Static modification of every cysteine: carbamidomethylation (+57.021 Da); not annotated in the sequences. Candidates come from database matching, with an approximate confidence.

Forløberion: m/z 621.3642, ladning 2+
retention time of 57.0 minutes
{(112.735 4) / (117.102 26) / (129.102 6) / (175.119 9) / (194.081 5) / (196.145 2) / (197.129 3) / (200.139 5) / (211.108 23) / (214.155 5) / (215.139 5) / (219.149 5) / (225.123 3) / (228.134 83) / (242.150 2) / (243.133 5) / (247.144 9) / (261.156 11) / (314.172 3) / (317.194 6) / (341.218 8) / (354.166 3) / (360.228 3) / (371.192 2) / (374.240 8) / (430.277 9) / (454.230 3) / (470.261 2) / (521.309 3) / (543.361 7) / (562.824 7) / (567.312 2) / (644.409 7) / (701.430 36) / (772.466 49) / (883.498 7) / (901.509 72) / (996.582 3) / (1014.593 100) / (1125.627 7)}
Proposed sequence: VQIEAGTIIAAR
Estimated probability: 99%
Modified residues: none | Molecular formula: C54H96N16O17 | Monoisotopic mass: 1240.7139 Da | Share of listed intensity explained: 84% | Residues whose order the peaks leave open: V1-Q2
Annotated peaks: {"175.119": "y1", "317.194": "y3", "430.277": "y4", "543.361": "y5", "644.409": "y6", "701.430": "y7", "772.466": "y8", "901.509": "y9", "1014.593": "y10", "228.134": "b2", "341.218": "b3", "470.261": "b4", "883.498": "y9-18", "1125.627": "y11-17", "562.824": "y11-18(2+)", "211.108": "b2-17", "200.139": "a2", "197.129": "TI-18 internal", "214.155": "QI-28 internal", "215.139": "TI internal", "225.123": "IE-18 internal", "242.150": "QI internal", "243.133": "IE internal", "314.172": "IEA internal", "371.192": "QIE internal"}

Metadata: Protein digestion was performed with trypsin. Note that the data were acquired on Orbitrap Exploris 480 with HCD fragmentation.